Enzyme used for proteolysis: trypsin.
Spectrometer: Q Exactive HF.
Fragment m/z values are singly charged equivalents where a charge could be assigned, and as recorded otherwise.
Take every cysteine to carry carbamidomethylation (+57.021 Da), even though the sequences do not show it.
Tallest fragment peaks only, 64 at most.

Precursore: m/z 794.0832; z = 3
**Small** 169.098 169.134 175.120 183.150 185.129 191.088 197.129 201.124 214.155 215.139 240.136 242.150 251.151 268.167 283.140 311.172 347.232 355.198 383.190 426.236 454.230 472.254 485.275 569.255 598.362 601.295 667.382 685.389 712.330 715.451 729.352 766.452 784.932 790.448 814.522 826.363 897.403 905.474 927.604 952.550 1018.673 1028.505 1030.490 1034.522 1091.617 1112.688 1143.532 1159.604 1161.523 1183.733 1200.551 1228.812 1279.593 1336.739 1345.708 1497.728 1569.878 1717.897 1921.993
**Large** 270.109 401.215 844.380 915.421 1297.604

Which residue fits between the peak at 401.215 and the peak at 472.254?
Delta = 71.039; match: alanine (A) (residue mass 71.037).

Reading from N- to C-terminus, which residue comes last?
R = arginine.

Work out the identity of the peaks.
175.120 y1, 401.215 y3, 472.254 y4, 601.295 y5, 729.352 y6, 844.380 y7, 915.421 y8, 1028.505 y9, 1143.532 y10, 1200.551 y11, 1297.604 y12, 1497.728 y14, 185.129 b2, 242.150 b3, 598.362 b7, 685.389 b8, 712.330 y6-NH3, 826.363 y7-H2O, 897.403 y8-H2O, 1279.593 y12-H2O, 667.382 b8-H2O, 766.452 b9-H2O, 952.550 b11-H2O, 214.155 a3, 169.098 int. AP, 201.124 int. LS, 268.167 int. LPG, 270.109 int. PGD, 355.198 int. SLPG, 454.230 int. PGDIA, 569.255 int. PGDIAD

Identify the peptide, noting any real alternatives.
  AIGLSGVSVVSLPGDIADQEAPER	99%

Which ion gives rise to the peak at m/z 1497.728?
Peak at m/z 1497.728, assigned y14: the last 14 residues (SLPGDIADQEAPER), charge 1+.

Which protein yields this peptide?
Pyruvate dehydrogenase (Ubiquinone) (poxB, A0ABY3YVT6), residues 149 to 172.

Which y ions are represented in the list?
y1, y3, y4, y5, y6, y7, y8, y9, y10, y11, y12 and y14.

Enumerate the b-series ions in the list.
b2, b3, b7 and b8.